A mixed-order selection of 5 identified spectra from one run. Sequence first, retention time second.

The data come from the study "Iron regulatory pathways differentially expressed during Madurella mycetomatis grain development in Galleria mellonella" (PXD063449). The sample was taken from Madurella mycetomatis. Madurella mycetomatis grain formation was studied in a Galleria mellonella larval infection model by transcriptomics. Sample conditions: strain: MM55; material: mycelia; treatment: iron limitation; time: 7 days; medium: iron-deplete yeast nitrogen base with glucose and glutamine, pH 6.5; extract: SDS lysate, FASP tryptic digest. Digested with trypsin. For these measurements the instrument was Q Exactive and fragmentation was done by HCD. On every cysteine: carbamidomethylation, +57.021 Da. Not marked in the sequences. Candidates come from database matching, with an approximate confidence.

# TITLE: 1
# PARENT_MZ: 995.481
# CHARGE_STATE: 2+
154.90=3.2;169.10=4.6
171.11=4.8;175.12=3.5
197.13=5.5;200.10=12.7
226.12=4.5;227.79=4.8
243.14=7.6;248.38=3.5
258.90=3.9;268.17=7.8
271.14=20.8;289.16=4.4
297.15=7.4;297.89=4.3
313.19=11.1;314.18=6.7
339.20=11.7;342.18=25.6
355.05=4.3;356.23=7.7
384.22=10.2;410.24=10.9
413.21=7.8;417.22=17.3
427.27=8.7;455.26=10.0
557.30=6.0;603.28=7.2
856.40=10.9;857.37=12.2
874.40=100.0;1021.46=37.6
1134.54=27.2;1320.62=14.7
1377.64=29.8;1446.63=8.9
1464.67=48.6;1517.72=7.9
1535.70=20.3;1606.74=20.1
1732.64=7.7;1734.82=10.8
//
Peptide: AAIGAAASGGELFPSSGEAGGGR
Estimated confidence: almost certain
Explained peaks: y10+ (874.40), y16+ (1464.67), y11+ (1021.46), y15+ (1377.64), y12+ (1134.54), internal-GAAA (271.14), y17+ (1535.70), y18+ (1606.74), y5+ (417.22), y14+ (1320.62), internal-GAA (200.10), y10-NH3+ (857.37), b4+ (313.19), y10-H2O+ (856.40), y20+ (1734.82), b5+ (384.22), b6+ (455.26), y16-H2O+ (1446.63), a6+ (427.27), y17-H2O+ (1517.72), a5+ (356.23), y7+ (603.28), internal-IG (171.11), y3+ (289.16), y1+ (175.12)
Elution time: 44.3 minutes

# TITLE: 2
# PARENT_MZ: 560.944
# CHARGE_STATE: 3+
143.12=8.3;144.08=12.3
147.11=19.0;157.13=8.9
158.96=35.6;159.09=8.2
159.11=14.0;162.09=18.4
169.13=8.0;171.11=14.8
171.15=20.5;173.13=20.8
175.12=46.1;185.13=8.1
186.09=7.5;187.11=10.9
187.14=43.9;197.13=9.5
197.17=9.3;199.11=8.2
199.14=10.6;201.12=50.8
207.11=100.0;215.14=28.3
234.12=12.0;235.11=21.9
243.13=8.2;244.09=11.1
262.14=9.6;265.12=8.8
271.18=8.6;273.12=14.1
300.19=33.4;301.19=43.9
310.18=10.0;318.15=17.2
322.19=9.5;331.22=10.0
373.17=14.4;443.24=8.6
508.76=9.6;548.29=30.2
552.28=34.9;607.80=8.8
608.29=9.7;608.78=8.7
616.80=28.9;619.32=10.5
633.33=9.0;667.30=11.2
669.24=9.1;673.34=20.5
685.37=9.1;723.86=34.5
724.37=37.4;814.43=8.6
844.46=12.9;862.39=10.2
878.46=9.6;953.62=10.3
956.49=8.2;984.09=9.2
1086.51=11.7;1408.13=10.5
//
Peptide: SFTLESGQEEIERR
Estimated confidence: almost certain
Explained peaks: a2+ (207.11), y1+ (175.12), y12++ isotope (724.37), y9++ (552.28), y12++ (723.86), y10++ (616.80), b2+ (235.11), y11++ (673.34), b3-H2O+ (318.15), internal-SGQ (273.12), y9-NH3+ (1086.51), y2+ (331.22), y10-NH3++ (608.29), y8++ (508.76), y5-NH3+ (685.37), y10-H2O++ (607.80), y3-NH3+ (443.24)
Elution time: 31.9 minutes

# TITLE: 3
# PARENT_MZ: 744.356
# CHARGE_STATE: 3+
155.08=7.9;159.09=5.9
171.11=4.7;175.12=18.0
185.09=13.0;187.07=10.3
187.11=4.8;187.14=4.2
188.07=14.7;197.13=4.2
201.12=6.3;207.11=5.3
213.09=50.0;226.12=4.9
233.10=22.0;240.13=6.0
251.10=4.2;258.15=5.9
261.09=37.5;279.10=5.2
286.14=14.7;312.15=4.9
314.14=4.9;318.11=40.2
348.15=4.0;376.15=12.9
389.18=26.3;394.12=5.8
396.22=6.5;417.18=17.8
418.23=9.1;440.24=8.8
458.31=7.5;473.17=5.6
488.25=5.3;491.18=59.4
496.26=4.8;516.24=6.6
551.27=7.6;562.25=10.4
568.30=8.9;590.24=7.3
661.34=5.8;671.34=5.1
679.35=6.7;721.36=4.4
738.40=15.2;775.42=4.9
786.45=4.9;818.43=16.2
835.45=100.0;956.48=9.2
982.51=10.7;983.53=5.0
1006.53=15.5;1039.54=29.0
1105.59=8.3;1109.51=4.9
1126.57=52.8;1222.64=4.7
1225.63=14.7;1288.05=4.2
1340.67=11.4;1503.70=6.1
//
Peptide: MEGVVPDYDVSGFPGLQQHR
Estimated confidence: almost certain
Explained peaks: y7+ (835.45), internal-PDYD (491.18), y10+ (1126.57), internal-PD (213.09), b3+ (318.11), b2+ (261.09), y9+ (1039.54), a4+ (389.18), a2+ (233.10), y1+ (175.12), b4+ (417.18), y7-NH3+ (818.43), y6+ (738.40), y11+ (1225.63), internal-EGV (286.14), internal-PD-CO (185.09), internal-PDY (376.15), y12+ (1340.67), y8+ (982.51), internal-EG (187.07), y7++ (418.23), y4+ (568.30), y3+ (440.24), internal-PG (155.08), y4-NH3+ (551.27), internal-PDYDV (590.24), b5+ (516.24), internal-PGLQ (396.22), internal-PGLQQH (661.34), internal-DYD (394.12), a5+ (488.25), internal-DY (279.10), internal-VS (187.11), internal-GL (171.11), y6-NH3+ (721.36), internal-DY-CO (251.10), internal-VP (197.13)
Elution time: 59.2 minutes

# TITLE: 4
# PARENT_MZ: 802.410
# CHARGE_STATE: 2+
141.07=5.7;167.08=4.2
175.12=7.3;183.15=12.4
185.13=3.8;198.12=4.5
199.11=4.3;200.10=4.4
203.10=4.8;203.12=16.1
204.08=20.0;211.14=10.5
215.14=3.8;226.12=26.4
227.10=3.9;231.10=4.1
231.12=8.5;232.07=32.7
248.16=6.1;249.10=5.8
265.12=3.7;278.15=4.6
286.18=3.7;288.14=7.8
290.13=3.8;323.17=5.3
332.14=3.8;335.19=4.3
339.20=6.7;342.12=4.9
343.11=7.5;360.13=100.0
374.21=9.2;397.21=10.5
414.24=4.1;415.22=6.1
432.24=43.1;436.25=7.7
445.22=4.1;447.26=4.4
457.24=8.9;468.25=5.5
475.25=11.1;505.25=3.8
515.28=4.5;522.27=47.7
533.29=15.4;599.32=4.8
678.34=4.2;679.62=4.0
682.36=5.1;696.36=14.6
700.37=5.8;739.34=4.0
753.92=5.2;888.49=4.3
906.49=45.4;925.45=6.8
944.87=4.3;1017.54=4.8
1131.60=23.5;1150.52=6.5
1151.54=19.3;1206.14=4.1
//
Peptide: CAQLPQPIYTPSTK
Estimated confidence: almost certain
Explained peaks: b3+ (360.13), y8+ (906.49), y4+ (432.24), b2+ (232.07), internal-PQ (226.12), y10+ (1131.60), a2+ (204.08), y5+ (533.29), y6+ (696.36), internal-LP-CO (183.15), internal-PIYT (475.25), internal-LP (211.14), internal-PIY (374.21), internal-LPQP (436.25), b3-NH3+ (343.11), internal-QLP (339.20), y2+ (248.16), y4-NH3+ (415.22), internal-PQPIYT (700.37), internal-PQP (323.17), b3-H2O+ (342.12), internal-PQPIY (599.32), y5-H2O+ (515.28), internal-PQ-CO (198.12), internal-AQ (200.10), y8-H2O+ (888.49), y3+ (335.19), internal-TP (199.11), y6-H2O+ (678.34), y4-H2O+ (414.24), a3+ (332.14), internal-YT (265.12)
Elution time: 39.6 minutes

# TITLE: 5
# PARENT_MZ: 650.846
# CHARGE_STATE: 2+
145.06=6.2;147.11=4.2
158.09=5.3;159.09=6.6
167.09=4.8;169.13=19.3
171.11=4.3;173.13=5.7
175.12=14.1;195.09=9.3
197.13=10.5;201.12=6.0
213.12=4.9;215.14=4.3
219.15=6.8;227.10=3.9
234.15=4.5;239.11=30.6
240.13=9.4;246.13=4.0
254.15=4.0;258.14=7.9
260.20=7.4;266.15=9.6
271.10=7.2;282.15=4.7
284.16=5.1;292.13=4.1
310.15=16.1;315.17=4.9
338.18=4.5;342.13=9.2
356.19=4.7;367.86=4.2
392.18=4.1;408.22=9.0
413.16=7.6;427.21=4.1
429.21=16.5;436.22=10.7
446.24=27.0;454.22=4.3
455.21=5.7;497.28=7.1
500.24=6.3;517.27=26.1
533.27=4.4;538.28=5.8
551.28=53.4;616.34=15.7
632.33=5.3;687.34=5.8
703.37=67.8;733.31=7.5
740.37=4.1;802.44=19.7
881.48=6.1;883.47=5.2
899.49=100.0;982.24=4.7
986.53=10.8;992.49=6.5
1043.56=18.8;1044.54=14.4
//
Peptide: GSLGSPVSVAPSSR
Estimated confidence: almost certain
Explained peaks: y9+ (899.49), y7+ (703.37), y4+ (446.24), y5+ (517.27), y8+ (802.44), internal-PV-CO (169.13), y11+ (1043.56), y4-NH3+ (429.21), y6+ (616.34), y1+ (175.12), y10+ (986.53), internal-PV (197.13), internal-SPV-H2O (266.15), b3-H2O+ (240.13), b3+ (258.14), y5-NH3+ (500.24), b2+ (145.06), y9-H2O+ (881.48), internal-SL (201.12), internal-SL-CO (173.13), y1-NH3+ (158.09), internal-SPV (284.16), b4+ (315.17), internal-LG (171.11)
Elution time: 28.2 minutes